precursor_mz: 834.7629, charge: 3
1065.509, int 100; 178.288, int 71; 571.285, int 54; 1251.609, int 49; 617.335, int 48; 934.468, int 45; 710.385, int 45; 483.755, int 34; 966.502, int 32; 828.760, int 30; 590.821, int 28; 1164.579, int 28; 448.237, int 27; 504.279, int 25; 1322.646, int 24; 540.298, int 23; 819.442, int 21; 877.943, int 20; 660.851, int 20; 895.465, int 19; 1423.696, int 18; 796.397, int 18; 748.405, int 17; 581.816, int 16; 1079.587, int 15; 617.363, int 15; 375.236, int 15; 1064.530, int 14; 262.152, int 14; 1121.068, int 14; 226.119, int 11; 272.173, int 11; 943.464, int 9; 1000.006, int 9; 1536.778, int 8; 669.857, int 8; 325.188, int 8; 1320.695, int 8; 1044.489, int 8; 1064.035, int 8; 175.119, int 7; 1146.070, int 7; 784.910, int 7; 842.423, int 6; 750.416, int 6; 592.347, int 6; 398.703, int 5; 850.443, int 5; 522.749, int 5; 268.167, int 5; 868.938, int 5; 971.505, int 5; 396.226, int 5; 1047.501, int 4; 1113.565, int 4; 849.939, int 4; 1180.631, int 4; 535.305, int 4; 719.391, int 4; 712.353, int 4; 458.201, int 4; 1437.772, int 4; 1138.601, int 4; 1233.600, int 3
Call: RDDAIPQVALTASVMDAMLELSR
P(correct): 0.99
PTMs: none; Molecular formula: C105H180N30O36S2; Calculated mass: 2501.2618 Da; Error: +2.0 ppm; Bonds covered: 18 of 22; Protein match: Arabinose 5-phosphate isomerase GutQ (gutQ, Q8X4S5); Residues: 205-227; Protein's organism: Escherichia coli
Fragment ions: 175.119 is y1+, 226.119 is internal-PQ, 262.152 is y2+, 325.188 is internal-PQV, 375.236 is y3+, 396.226 is internal-PQVA, 398.703 is b7++, 448.237 is b8++, 458.201 is b4+, 483.755 is b9++, 504.279 is y4+, 540.298 is b10++, 571.285 is b5+, 581.816 is b11-H2O++, 590.821 is b11++, 617.335 is b12-H2O++, 617.363 is y5+, 660.851 is b13-H2O++, 669.857 is b13++, 710.385 is b14-H2O++, 712.353 is y13++, 719.391 is b14++, 748.405 is y6+, 784.910 is b15++, 796.397 is b7+, 819.442 is y7+, 828.760 is precursor-H2O+++, 842.423 is b16++, 868.938 is b17-H2O++, 877.943 is b17++, 895.465 is b8+, 934.468 is y8+, 943.464 is b18++, 966.502 is b9+, 1000.006 is b19++, 1047.501 is y9-H2O+, 1064.530 is b20++, 1065.509 is y9+, 1079.587 is b10+, 1121.068 is b21++, 1164.579 is y10+, 1180.631 is b11+, 1233.600 is y11-H2O+, 1251.609 is y11+, 1320.695 is b13-H2O+, 1322.646 is y12+, 1423.696 is y13+, 1437.772 is b14+, 1536.778 is y14+

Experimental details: Organism(s): Escherichia coli. Experimental condition: fraction: peptide SEC fraction 6. The enzyme used for digestion was trypsin. Fragment spectra were generated by HCD and measured on Orbitrap Fusion Lumos.